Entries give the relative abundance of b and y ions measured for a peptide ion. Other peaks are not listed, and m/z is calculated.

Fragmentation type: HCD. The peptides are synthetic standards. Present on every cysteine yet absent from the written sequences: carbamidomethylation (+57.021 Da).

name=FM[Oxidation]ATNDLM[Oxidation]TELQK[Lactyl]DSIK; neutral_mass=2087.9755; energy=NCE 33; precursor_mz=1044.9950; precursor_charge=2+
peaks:
147.11: 293 <y1>, 260.20: 150 <y2>, 295.11: 999 <b2>, 347.23: 602 <y3>, 366.15: 298 <b3>, 462.26: 353 <y4>, 467.20: 82 <b4>, 662.37: 449 <y5>, 696.27: 79 <b6>, 790.43: 451 <y6>
903.51: 481 <y7>, 1032.56: 260 <y8>, 1133.60: 781 <y9>, 1280.64: 363 <y10>, 1393.72: 205 <y11>, 1508.75: 124 <y12>, 1622.79: 145 <y13>, 1794.88: 87 <y15>

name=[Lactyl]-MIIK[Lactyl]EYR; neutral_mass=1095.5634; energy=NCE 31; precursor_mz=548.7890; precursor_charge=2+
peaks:
175.12: 393 <y1>, 204.07: 450 <b1>, 317.15: 510 <b2>, 334.17: 100 <y4^2+>, 338.18: 433 <y2>, 390.72: 216 <y5^2+>, 430.24: 86 <b3>, 447.26: 60 <y6^2+>, 467.22: 552 <y3>, 630.35: 60 <b4>
667.34: 999 <y4>, 759.40: 119 <b5>, 780.43: 922 <y5>, 893.51: 383 <y6>

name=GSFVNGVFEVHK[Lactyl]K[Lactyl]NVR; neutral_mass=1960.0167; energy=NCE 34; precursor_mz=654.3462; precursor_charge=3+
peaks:
145.06: 32 <b2>, 175.12: 999 <y1>, 274.19: 63 <y2>, 292.13: 138 <b3>, 463.26: 183 <y6^2+>, 512.80: 85 <y7^2+>, 588.35: 155 <y4>, 650.85: 260 <y9^2+>, 700.39: 94 <y10^2+>, 728.90: 220 <y11^2+>
785.92: 226 <y12^2+>, 788.46: 281 <y5>, 925.52: 501 <y6>, 1024.59: 257 <y7>, 1153.63: 177 <y8>, 1300.70: 368 <y9>

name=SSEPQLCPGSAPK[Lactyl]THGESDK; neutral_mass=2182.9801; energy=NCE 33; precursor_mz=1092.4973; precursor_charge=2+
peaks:
147.11: 368 <y1>, 262.14: 324 <y2>, 349.17: 999 <y3>, 529.23: 141 <b5>